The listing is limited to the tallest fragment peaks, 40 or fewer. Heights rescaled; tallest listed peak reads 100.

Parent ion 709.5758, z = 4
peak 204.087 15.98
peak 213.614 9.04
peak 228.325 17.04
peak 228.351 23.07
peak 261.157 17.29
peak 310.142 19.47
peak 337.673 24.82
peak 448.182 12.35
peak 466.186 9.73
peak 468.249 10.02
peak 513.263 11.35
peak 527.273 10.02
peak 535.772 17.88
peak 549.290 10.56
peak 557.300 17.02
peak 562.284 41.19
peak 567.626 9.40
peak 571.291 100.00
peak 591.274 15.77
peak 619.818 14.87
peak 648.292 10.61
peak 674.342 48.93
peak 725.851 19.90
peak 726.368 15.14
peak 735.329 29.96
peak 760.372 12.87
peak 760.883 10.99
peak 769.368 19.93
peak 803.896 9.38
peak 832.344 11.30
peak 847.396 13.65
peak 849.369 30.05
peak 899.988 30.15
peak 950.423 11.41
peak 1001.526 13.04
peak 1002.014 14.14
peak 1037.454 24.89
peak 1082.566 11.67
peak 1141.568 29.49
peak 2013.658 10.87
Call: HARPPDPPTTAPPDSSSSSTNSGSQDNK
Certainty: probable
Also possible: -
PTMs: none
Chemical formula: C114H179N37O48
Precursor mass error: +1.3 ppm
Bond coverage: 13 of 27
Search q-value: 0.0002
Measured neutral mass: 2834.274 Da
Stretches of unproven order: H1-D6, P7-T10, P13-D14, S24-D26, N27-K28
Matched peaks:
peak 204.087 15.98 (unassigned)
peak 213.614 9.04 (unassigned)
peak 228.325 17.04 (unassigned)
peak 228.351 23.07 (unassigned)
peak 261.157 17.29 (y2)
peak 310.142 19.47 (int. PPD)
peak 337.673 24.82 (b6++)
peak 448.182 12.35 (unassigned)
peak 466.186 9.73 (unassigned)
peak 468.249 10.02 (int. PPTTA)
peak 513.263 11.35 (unassigned)
peak 527.273 10.02 (unassigned)
peak 535.772 17.88 (b10++)
peak 549.290 10.56 (unassigned)
peak 557.300 17.02 (unassigned)
peak 562.284 41.19 (b11-H2O++)
peak 567.626 9.40 (unassigned)
peak 571.291 100.00 (b11++)
peak 591.274 15.77 (y5)
peak 619.818 14.87 (b12++)
peak 648.292 10.61 (y6)
peak 674.342 48.93 (b6)
peak 725.851 19.90 (b14++)
peak 726.368 15.14 (unassigned)
peak 735.329 29.96 (y7)
peak 760.372 12.87 (b15-H2O++)
peak 760.883 10.99 (unassigned)
peak 769.368 19.93 (b15++)
peak 803.896 9.38 (b16-H2O++)
peak 832.344 11.30 (y8-NH3)
peak 847.396 13.65 (b17-H2O++)
peak 849.369 30.05 (y8)
peak 899.988 30.15 (unassigned)
peak 950.423 11.41 (y9)
peak 1001.526 13.04 (unassigned)
peak 1002.014 14.14 (unassigned)
peak 1037.454 24.89 (y10)
peak 1082.566 11.67 (unassigned)
peak 1141.568 29.49 (b11)
peak 2013.658 10.87 (unassigned)

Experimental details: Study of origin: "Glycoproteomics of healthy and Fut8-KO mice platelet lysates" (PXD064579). The origin of the sample is Mus musculus. Conditions of this sample: material: platelet lysate; extract: HILIC glycopeptide enrichment of tryptic peptides. The peptides result from digestion with trypsin. Setup: Orbitrap Exploris 480, HCD.